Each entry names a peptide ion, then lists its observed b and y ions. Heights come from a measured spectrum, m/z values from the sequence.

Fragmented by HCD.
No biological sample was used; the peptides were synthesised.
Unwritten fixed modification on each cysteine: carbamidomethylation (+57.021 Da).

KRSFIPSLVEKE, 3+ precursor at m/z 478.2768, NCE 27
148.060	15	y1
252.637	2	y4++
260.156	1	b4++
276.155	10	y2
309.179	4	y5++
316.698	36	b5++
365.224	11	b6++
401.221	100	y7++
405.198	11	y3
408.740	11	b7++
457.763	1	y8++
465.282	12	b8++
504.266	19	y4
514.816	5	b9++
519.304	9	b4
579.338	4	b10++
617.350	18	y5
632.388	66	b5
643.385	5	b11++
704.383	24	y6
801.435	40	y7
816.473	4	b7
929.557	3	b8
1028.625	2	b9
1157.668	1	b10

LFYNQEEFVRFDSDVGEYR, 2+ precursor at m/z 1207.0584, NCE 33
175.119	17	y1
261.160	11	b2
338.182	48	y2
623.315	100	y5
745.357	15	y12++
809.878	11	y13++
825.374	54	y7
874.400	4	y14++
1076.982	5	y17++
1588.743	20	b12
1790.802	12	b14

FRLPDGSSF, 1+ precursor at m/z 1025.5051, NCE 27
304.177	6	b2
417.261	9	b3
609.251	26	y6
629.341	100	b5
722.336	8	y7
860.426	7	b8
878.437	36	y8

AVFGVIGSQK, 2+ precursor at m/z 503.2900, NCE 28
147.113	2	y1
171.113	31	b2
266.658	1	y5++
275.171	3	y2
316.192	2	y6++
318.181	4	b3
344.703	1	y7++
362.203	5	y3
375.203	9	b4
418.237	29	y8++
419.225	29	y4
467.771	1	y9++
474.271	5	b5
532.309	45	y5
587.355	1	b6
631.377	16	y6
644.377	1	b7
688.399	59	y7
835.467	100	y8
859.467	1	b9
934.536	1	y9

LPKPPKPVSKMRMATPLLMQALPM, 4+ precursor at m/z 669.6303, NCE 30
150.058	3	y1
211.144	3	b2
247.111	100	y2
339.239	4	b3
360.195	2	y3
429.284	1	b8++
587.341	2	b16+++
625.035	10	b17+++
662.730	28	b18+++
680.418	1	b12++
706.410	9	b19+++
749.096	15	b20+++
772.775	14	b21+++
781.457	1	b14++
810.470	2	b22+++
831.981	4	b15++
937.049	13	b17++
993.591	25	b18++
1059.112	12	b19++
1123.141	2	b20++
1158.659	7	b21++

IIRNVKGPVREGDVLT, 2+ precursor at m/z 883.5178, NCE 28
383.277	6	b3
497.319	3	b4
567.367	3	b10++
631.888	7	b11++
660.399	3	b12++
717.912	100	b13++
724.483	4	b6
767.447	4	b14++
770.434	3	y14++
823.989	16	b15++
1042.553	6	y10
1170.648	3	y11
1383.759	4	y13

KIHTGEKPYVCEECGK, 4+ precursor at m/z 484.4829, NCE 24
147.113	10	y1
190.126	4	b3++
204.134	15	y2
240.650	7	b4++
269.161	4	b5++
364.165	29	y3
379.245	24	b3
385.217	40	b10+++
391.644	49	y6++
438.561	18	b11+++
441.178	10	y7++
481.575	9	b12+++
493.208	60	y4
519.562	19	y13+++
524.589	4	b13+++
527.788	17	b9++
565.248	7	y14+++
577.322	38	b10++
596.940	12	b15+++
602.943	17	y15+++
622.250	89	y5
657.337	17	b11++
666.357	3	b6
699.805	8	y11++
721.858	5	b12++
728.316	30	y12++
778.840	11	y13++
782.281	100	y6
786.380	10	b13++
881.349	6	y7

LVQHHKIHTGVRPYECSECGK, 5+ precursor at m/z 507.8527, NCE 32
147.113	33	y1
204.134	50	y2
213.160	26	b2
364.165	100	y3
370.639	11	y6++
493.208	46	y4
497.291	21	b8++
560.580	32	y14+++
580.240	54	y5
599.329	71	b15+++
640.973	25	y16+++
652.672	16	b16+++
686.660	64	y17+++
692.803	20	y11++
721.314	77	y12++
724.697	15	b18+++
732.346	71	y18+++
740.270	22	y6
771.837	72	y13++
840.367	28	y14++
896.909	13	y15++
960.956	17	y16++

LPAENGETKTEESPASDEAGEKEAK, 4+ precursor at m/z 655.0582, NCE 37
147.113	42	y1
211.144	22	b2
218.150	54	y2
282.181	9	b3
331.179	19	y6++
347.193	16	y3
366.698	39	y7++
411.224	7	b4
431.219	15	y8++
475.287	32	y4
488.733	24	y9++
532.249	25	y10++
567.767	9	y11++
616.294	42	y12++
650.307	11	b12++
659.810	13	y13++
661.352	66	y6
693.823	15	b13++
711.331	11	b7
732.389	100	y7
812.378	11	b8
861.431	34	y8
976.458	51	y9
1063.490	49	y10
1134.527	18	y11
1231.580	16	y12

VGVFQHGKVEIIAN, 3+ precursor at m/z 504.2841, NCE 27
133.061	100	y1
157.097	10	b2
204.098	36	y2
256.166	6	b3
317.182	2	y3
334.679	1	b6++
403.234	2	b4
476.772	5	b9++
490.780	1	y9++
531.293	2	b5
541.293	23	b10++
554.809	6	y10++
597.835	58	b11++
628.343	3	y11++
654.377	19	b12++
668.352	4	b6
677.878	4	y12++
689.896	11	b13++
706.388	17	y13++
725.373	1	b7
843.493	1	y8
853.468	3	b8
952.536	2	b9
980.552	1	y9
1081.579	3	b10
1194.663	3	b11

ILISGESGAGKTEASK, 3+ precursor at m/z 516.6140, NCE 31
147.113	5	y1
227.175	38	b2
234.145	5	y2
305.182	3	y3
340.259	2	b3
424.727	1	y9++
434.225	2	y4
468.243	8	y10++
532.765	4	y11++
535.272	3	y5
561.275	21	y12++
604.791	84	y13++
661.333	100	y14++
663.367	1	y6
717.875	21	y15++
720.389	6	y7
791.426	3	y8
848.447	8	y9
935.479	11	y10
1121.543	4	y12
1208.575	4	y13

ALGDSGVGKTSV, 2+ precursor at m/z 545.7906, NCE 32
118.086	6	y1
185.128	59	b2
205.118	14	y2
242.150	17	b3
306.166	5	y3
357.177	11	b4
367.706	1	y8++
434.261	12	y4
444.209	4	b5
491.282	59	y5
510.272	5	y11++
590.351	12	y6
600.299	4	b7
647.372	27	y7
657.320	2	b8
734.404	43	y8
849.431	13	y9
886.463	8	b10
906.453	100	y10
973.495	3	b11
1019.537	3	y11